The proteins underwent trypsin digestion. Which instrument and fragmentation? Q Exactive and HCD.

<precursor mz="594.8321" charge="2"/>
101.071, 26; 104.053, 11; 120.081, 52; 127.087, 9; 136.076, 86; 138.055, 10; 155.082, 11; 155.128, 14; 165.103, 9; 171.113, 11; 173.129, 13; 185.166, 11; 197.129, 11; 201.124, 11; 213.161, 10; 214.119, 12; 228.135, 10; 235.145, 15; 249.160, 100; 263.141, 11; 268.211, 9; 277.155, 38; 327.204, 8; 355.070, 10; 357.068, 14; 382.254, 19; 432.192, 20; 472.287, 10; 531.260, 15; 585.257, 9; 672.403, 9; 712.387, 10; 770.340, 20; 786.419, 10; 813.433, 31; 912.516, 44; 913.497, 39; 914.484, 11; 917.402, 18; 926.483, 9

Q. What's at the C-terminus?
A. Lysine, written K.

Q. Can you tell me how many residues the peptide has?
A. 10 amino acid residues.

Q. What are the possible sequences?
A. YIVTC[Carbamidomethyl]AVVQK[Label:13C(6)15N(2)] (confident, 99%)

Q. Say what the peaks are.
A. 155.128 y1 +K[Label:13C(6)15N(2)] | 382.254 y3 +VQ | 712.387 y6 +C[Carbamidomethyl]AV | 813.433 y7 +T | 912.516 y8 +V | 277.155 b2 +YI | 249.160 a2 | 171.113 internal AV | 173.129 internal VT-CO | 185.166 internal IV-CO | 201.124 internal VT | 213.161 internal IV | 228.135 internal VQ | 327.204 internal VVQ | 432.192 internal VTC[Carbamidomethyl]A | 101.071 Imm-Q | 136.076 Imm-Y

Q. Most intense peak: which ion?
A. The annotation at m/z 249.160 is a2, which stands for the first 2 residues (YI), charge 1+, minus CO.